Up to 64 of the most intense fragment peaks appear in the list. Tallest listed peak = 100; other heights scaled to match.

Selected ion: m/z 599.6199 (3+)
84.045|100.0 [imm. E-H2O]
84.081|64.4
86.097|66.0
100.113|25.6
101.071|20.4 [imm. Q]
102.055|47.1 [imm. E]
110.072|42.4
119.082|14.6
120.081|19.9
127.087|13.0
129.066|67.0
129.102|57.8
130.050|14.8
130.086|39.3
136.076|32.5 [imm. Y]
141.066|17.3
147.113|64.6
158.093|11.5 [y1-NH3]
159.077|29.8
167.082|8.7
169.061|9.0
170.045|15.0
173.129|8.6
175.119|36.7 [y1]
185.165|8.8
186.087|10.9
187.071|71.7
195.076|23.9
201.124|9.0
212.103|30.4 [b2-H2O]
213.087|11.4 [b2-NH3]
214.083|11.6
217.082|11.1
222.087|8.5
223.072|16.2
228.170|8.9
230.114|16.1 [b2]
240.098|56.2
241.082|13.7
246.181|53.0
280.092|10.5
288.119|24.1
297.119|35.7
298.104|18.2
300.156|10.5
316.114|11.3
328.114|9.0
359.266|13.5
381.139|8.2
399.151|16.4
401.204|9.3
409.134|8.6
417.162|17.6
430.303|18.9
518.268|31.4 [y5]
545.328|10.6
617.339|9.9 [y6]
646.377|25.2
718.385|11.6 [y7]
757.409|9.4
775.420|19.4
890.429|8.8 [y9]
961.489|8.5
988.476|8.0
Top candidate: TQQGYEVTGDTVSNAAR, 0.90
PTMs: none; Theoretical neutral mass: 1795.8337 Da; Explained intensity: 24%; Bond coverage: 6 of 16; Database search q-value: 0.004

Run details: Digestion enzyme: trypsin. Frag. method: HCD.